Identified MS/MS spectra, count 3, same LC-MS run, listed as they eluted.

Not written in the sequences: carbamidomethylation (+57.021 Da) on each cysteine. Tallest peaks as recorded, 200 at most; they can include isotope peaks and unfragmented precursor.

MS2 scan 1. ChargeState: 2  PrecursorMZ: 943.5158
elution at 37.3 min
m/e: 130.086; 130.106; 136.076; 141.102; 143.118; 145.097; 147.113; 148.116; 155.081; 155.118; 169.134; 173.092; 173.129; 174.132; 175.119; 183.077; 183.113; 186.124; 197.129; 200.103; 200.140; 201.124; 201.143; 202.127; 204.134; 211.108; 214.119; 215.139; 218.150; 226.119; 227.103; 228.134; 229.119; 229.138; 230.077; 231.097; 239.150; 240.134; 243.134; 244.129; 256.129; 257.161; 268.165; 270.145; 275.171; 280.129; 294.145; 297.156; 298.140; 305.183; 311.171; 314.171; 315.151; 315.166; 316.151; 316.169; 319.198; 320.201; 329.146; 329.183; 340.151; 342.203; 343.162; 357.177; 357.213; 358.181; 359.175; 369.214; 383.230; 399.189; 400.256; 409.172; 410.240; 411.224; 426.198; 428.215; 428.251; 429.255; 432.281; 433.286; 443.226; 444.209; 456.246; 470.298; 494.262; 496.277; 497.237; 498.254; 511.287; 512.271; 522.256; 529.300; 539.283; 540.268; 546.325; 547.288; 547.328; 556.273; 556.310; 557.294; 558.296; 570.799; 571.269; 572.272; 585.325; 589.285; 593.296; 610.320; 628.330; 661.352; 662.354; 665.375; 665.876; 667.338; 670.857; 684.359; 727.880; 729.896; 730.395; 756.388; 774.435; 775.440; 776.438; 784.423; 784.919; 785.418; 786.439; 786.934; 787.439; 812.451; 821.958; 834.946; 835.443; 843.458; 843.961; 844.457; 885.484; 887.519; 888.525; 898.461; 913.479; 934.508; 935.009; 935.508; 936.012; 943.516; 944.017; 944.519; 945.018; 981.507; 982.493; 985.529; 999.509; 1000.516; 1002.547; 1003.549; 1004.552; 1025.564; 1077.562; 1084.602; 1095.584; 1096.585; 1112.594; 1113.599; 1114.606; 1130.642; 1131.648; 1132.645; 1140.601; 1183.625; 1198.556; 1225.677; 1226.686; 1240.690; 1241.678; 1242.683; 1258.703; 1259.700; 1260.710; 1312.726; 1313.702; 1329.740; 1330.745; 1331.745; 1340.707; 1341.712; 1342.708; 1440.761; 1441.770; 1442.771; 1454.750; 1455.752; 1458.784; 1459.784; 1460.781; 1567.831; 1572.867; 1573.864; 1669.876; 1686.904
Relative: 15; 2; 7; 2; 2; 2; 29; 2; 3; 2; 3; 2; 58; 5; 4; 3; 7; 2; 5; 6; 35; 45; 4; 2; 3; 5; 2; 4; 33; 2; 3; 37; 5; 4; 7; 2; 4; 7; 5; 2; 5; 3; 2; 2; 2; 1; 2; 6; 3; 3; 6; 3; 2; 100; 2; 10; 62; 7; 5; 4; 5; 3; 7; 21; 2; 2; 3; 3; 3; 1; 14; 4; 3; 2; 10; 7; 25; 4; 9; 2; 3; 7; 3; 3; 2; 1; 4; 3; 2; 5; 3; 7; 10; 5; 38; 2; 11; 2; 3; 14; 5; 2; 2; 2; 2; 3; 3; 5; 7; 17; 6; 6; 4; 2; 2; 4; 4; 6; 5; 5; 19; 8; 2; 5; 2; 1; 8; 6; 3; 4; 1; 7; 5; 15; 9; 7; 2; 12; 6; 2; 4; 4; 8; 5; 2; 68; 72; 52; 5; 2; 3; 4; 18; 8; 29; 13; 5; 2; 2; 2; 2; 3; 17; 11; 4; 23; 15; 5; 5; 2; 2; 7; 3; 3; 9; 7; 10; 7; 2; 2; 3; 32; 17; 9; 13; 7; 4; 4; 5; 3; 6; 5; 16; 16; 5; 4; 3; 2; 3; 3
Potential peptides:
#1 SINLEAQKDILDNITAK: 99%
Molecular formula: C81H140N22O29; Theoretical neutral mass: 1885.0157 Da; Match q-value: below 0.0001; Species: Aliivibrio salmonicida
Peaks accounted for: y1-NH3 at 130.086; internal TA-CO at 145.097; y1 at 147.113; y1 iso1 at 148.116; internal TA-H2O at 155.081; internal TA at 173.092; a2 at 173.129; a2 iso1 at 174.132; b2-H2O at 183.113; internal IT-H2O at 197.129; internal AQ at 200.103; y2-H2O at 200.140; b2 at 201.124; y2-H2O iso1 at 201.143; b2 iso1 at 202.127; internal IT at 215.139; y2 at 218.150; internal IN at 228.134; internal DI at 229.119; internal IN iso1 at 229.138; internal DN at 230.077; internal LE at 243.134; internal KD at 244.129; internal QK at 257.161; b3-H2O at 297.156; b3-NH3 at 298.140; internal NIT-H2O at 311.171; internal LEA at 314.171; b3 at 315.166; b3 iso1 at 316.169; y3 at 319.198; y3 iso1 at 320.201; internal EAQ at 329.146; internal NIT at 329.183; internal DIL at 342.203; internal LDN at 343.162; internal NLE at 357.177; internal KDI at 357.213; internal NLE iso1 at 358.181; a4 at 400.256; b4-H2O at 410.240; b4-NH3 at 411.224; internal NLEA at 428.215; b4 at 428.251; b4 iso1 at 429.255; y4 at 432.281; y4 iso1 at 433.286; internal AQKD at 443.226; internal DNIT at 444.209; internal ILDN at 456.246; internal KDIL at 470.298; y5-NH3 at 529.300; b5-H2O at 539.283; b5-NH3 at 540.268; y5 at 546.325; y5 iso1 at 547.328; b5 at 557.294; b5 iso1 at 558.296; b6-H2O at 610.320; b6 at 628.330; y6 at 661.352; y6 iso1 at 662.354; y12^2+ at 665.375; y12^2+ iso1 at 665.876; b12^2+ at 670.857; b13^2+ at 727.880; y13^2+ at 729.896; y13^2+ iso1 at 730.395; b7 at 756.388; y7 at 774.435; y7 iso1 at 775.440; y7 iso2 at 776.438; b14^2+ at 784.423; b14^2+ iso1 at 784.919; b14^2+ iso2 at 785.418; y14^2+ at 786.439; y14^2+ iso1 at 786.934; y14^2+ iso2 at 787.439; b15^2+ at 834.946; b15^2+ iso1 at 835.443; y15^2+ at 843.458; y15^2+ iso1 at 843.961; y15^2+ iso2 at 844.457; y8 at 887.519; y8 iso1 at 888.525; p-H2O^2+ at 934.508; p-NH3^2+ at 935.009; p-NH3^2+ iso1 at 935.508; p-NH3^2+ iso2 at 936.012; p^2+ at 943.516; p^2+ iso1 at 944.017; p^2+ iso2 at 944.519; p^2+ iso3 at 945.018; b9-H2O at 981.507; b9-NH3 at 982.493; y9-NH3 at 985.529; b9 at 999.509; b9 iso1 at 1000.516; y9 at 1002.547; y9 iso1 at 1003.549; y9 iso2 at 1004.552; a10 at 1084.602; b10 at 1112.594; b10 iso1 at 1113.599; b10 iso2 at 1114.606; y10 at 1130.642; y10 iso1 at 1131.648; y10 iso2 at 1132.645; b11 at 1225.677; b11 iso1 at 1226.686; y11-H2O at 1240.690; y11-NH3 at 1241.678; y11-NH3 iso1 at 1242.683; y11 at 1258.703; y11 iso1 at 1259.700; y11 iso2 at 1260.710; y12 at 1329.740; y12 iso1 at 1330.745; y12 iso2 at 1331.745; b12 at 1340.707; b12 iso1 at 1341.712; b12 iso2 at 1342.708; y13-H2O at 1440.761; y13-H2O iso1 at 1441.770; y13-H2O iso2 at 1442.771; b13 at 1454.750; b13 iso1 at 1455.752; y13 at 1458.784; y13 iso1 at 1459.784; y13 iso2 at 1460.781; b14 at 1567.831

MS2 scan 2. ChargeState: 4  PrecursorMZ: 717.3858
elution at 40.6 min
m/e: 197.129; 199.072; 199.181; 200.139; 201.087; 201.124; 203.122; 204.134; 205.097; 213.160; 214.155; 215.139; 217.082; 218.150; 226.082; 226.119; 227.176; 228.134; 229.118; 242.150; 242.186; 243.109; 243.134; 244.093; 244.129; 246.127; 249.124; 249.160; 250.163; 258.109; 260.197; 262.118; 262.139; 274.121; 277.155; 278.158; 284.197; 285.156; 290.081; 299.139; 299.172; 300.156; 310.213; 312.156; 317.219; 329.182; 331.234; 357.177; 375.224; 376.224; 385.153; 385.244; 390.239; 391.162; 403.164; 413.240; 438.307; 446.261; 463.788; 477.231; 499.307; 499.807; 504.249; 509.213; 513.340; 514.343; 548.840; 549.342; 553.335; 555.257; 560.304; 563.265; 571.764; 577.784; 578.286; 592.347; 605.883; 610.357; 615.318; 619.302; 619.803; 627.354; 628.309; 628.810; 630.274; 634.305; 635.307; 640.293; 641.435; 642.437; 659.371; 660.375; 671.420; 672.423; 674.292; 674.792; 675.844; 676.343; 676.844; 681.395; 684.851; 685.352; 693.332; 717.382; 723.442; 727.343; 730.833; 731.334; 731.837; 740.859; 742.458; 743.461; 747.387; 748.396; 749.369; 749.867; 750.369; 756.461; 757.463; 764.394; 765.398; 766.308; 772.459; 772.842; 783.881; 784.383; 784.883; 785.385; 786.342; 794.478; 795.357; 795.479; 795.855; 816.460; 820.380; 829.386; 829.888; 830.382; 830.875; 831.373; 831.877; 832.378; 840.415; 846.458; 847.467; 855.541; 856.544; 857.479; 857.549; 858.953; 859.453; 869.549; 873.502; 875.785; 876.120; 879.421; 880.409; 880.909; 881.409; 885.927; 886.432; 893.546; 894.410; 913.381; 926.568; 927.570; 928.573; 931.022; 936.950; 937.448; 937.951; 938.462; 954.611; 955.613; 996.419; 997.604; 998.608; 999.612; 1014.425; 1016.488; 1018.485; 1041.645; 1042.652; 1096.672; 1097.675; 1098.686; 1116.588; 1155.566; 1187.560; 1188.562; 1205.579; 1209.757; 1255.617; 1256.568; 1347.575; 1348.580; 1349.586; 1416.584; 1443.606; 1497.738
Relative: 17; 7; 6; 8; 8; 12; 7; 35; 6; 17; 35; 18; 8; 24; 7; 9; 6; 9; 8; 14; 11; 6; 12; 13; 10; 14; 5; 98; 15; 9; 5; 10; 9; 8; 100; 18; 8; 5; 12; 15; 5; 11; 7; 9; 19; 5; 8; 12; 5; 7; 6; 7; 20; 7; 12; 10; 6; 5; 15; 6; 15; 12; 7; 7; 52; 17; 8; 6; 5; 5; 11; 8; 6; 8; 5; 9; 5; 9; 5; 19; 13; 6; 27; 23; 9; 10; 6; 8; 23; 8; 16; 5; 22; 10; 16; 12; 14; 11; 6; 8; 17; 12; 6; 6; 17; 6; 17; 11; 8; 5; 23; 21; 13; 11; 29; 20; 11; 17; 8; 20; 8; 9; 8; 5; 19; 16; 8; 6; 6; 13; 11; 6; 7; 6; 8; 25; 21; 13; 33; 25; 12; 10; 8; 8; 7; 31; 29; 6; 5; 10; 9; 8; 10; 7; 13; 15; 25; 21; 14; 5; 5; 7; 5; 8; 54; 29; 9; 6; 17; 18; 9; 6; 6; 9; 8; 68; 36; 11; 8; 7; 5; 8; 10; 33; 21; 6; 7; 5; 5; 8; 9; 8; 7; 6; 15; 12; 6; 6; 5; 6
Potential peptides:
#1 IKGEAHNQEFTIECIVAGLDKPVIGK: 99%
Molecular formula: C127H208N34O39S; Theoretical neutral mass: 2865.5059 Da; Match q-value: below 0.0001; Species: Aliivibrio salmonicida
Peaks accounted for: y2 at 204.134; internal VAG at 228.134; internal AGL at 242.150; b2 at 242.186; internal GEA at 258.109; internal IVA at 284.197; internal PVI at 310.213; y3 at 317.219; internal AGLD at 357.177; internal IEC-H2O at 385.153; internal IEC at 403.164; internal KPVI at 438.307; y9^2+ at 463.788; y10^2+ at 499.307; y10^2+ iso1 at 499.807; b9^2+ at 504.249; internal HNQE at 509.213; y5 at 513.340; y5 iso1 at 514.343; y11^2+ at 548.840; y11^2+ iso1 at 549.342; b10^2+ at 577.784; b10^2+ iso1 at 578.286; b11-H2O^2+ at 619.302; b11-H2O^2+ iso1 at 619.803; b11^2+ at 628.309; b11^2+ iso1 at 628.810; y6 at 641.435; y6 iso1 at 642.437; b12-H2O^2+ at 675.844; b12-H2O^2+ iso1 at 676.343; b12-H2O^2+ iso2 at 676.844; b12^2+ at 684.851; b12^2+ iso1 at 685.352; p^4+ at 717.382; b13-NH3^2+ at 740.859; b13^2+ at 749.369; b13^2+ iso1 at 749.867; b13^2+ iso2 at 750.369; y7 at 756.461; y7 iso1 at 757.463; b14-H2O^2+ at 820.380; b14^2+ at 829.386; b14^2+ iso1 at 829.888; b14^2+ iso2 at 830.382; y8 at 869.549; y24^3+ at 875.785; y24^3+ iso1 at 876.120; b15^2+ at 885.927; b15^2+ iso1 at 886.432; y9 at 926.568; y9 iso1 at 927.570; y9 iso2 at 928.573; y10 at 997.604; y10 iso1 at 998.608; y10 iso2 at 999.612; y11 at 1096.672; y11 iso1 at 1097.675; y11 iso2 at 1098.686; y12 at 1209.757; b11 at 1255.617; b13 at 1497.738
Another precursor seems to contribute: VPAM[+15.9949]VISTNEELVIAEDTAK [z=3] - b2 at 197.129; y2 at 218.150; y5 at 563.265; b6 at 627.354; y6 at 634.305; y7 at 747.387; y8 at 846.458; b11 at 1187.560

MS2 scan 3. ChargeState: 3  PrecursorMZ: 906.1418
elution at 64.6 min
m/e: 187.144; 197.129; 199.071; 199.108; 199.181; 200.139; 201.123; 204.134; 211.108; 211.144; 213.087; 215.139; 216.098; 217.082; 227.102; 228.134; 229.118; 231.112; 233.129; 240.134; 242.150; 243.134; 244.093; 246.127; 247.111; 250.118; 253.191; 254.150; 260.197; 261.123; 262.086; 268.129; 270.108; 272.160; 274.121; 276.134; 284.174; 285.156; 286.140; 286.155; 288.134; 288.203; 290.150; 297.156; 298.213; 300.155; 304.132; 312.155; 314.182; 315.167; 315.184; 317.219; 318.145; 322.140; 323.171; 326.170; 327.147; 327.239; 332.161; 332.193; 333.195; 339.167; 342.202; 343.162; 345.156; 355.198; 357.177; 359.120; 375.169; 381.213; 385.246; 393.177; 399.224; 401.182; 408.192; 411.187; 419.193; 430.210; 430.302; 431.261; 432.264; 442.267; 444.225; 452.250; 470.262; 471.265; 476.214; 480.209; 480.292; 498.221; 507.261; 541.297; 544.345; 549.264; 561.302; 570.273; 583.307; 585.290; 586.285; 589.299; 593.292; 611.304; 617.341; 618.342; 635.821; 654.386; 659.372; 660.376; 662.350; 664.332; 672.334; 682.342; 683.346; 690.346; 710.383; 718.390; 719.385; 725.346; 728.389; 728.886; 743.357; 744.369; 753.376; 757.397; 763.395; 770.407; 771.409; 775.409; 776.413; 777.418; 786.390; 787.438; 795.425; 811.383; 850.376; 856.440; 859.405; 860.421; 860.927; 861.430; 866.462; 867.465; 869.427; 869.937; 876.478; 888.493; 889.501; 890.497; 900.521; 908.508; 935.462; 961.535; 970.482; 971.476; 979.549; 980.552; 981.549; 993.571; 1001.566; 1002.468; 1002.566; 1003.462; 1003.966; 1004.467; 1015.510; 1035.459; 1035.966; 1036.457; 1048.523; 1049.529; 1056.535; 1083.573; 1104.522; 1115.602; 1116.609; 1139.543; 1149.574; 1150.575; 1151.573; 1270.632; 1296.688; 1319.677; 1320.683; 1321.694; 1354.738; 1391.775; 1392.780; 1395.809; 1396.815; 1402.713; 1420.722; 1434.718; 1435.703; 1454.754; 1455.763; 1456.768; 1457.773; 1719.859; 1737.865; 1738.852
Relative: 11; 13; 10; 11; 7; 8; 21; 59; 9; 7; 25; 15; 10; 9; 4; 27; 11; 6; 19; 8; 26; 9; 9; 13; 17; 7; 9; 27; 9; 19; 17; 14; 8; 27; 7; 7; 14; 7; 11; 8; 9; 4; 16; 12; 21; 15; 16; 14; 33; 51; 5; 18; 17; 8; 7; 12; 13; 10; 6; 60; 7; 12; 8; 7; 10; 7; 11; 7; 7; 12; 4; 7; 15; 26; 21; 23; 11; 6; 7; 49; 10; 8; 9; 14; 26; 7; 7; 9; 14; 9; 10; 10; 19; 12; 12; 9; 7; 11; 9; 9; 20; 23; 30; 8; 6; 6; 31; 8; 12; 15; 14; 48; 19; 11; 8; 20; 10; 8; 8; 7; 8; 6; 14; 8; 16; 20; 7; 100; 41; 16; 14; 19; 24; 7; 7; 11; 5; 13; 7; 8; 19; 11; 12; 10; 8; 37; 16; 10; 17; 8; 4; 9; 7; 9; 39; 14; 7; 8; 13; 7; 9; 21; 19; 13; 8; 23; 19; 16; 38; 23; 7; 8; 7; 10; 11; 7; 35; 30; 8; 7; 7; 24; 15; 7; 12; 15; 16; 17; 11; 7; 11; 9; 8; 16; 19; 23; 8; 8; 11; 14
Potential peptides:
#1 ALLPDPTSLAPGYTGLTCIGTWVQGK: 99%
Molecular formula: C123H194N30O37S; Theoretical neutral mass: 2715.3942 Da; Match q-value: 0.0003; Species: Aliivibrio salmonicida
Peaks accounted for: y2 at 204.134; internal SLA-H2O at 254.150; internal PTS-H2O at 268.129; internal SLA at 272.160; internal VQG at 285.156; internal PTS at 286.140; b3 at 298.213; internal GYT-H2O at 304.132; y3-H2O at 314.182; y3-NH3 at 315.167; y3-H2O iso1 at 315.184; internal PGY at 318.145; internal GYT at 322.140; internal LPD at 326.170; internal GTW-H2O at 327.147; y3 at 332.193; y3 iso1 at 333.195; internal GTW at 345.156; internal LTC at 375.169; internal PTSL at 399.224; internal PDPT at 411.187; internal PGYT at 419.193; y4 at 431.261; y4 iso1 at 432.264; internal GTWV at 444.225; internal PTSLA at 470.262; internal PTSLA iso1 at 471.265; internal PGYTG at 476.214; internal PDPTS at 498.221; internal PGYTGL at 589.299; internal PDPTSL at 611.304; y5 at 617.341; y5 iso1 at 618.342; y6 at 718.390; y7-H2O at 757.397; y7 at 775.409; y7 iso1 at 776.413; y7 iso2 at 777.418; b8 at 795.425; y8 at 888.493; y8 iso1 at 889.501; y8 iso2 at 890.497; b9 at 908.508; b10-H2O at 961.535; b10 at 979.549; b10 iso1 at 980.552; b10 iso2 at 981.549; y9 at 1048.523; y9 iso1 at 1049.529; b12-H2O at 1115.602; b12-H2O iso1 at 1116.609; y10 at 1149.574; y10 iso1 at 1150.575; y10 iso2 at 1151.573; b13 at 1296.688; y12 at 1319.677; y12 iso1 at 1320.683; y12 iso2 at 1321.694; y13-H2O at 1402.713; y13 at 1420.722; b15 at 1454.754; b15 iso1 at 1455.763; b15 iso2 at 1456.768; b15 iso3 at 1457.773; y16-H2O at 1719.859; y16 at 1737.865

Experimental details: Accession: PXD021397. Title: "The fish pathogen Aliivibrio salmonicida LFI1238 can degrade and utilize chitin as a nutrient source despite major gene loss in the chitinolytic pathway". Organism(s): Aliivibrio salmonicida LFI1238. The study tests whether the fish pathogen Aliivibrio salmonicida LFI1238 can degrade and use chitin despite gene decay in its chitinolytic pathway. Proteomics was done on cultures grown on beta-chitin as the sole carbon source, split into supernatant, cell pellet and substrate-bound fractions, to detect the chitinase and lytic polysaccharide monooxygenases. Sample conditions: strain: LFI1238; medium: minimal medium with 1% beta-chitin as sole carbon source; time: mid-exponential phase. Digest: trypsin. Fragmentation was carried out by HCD, with Q Exactive as the instrument.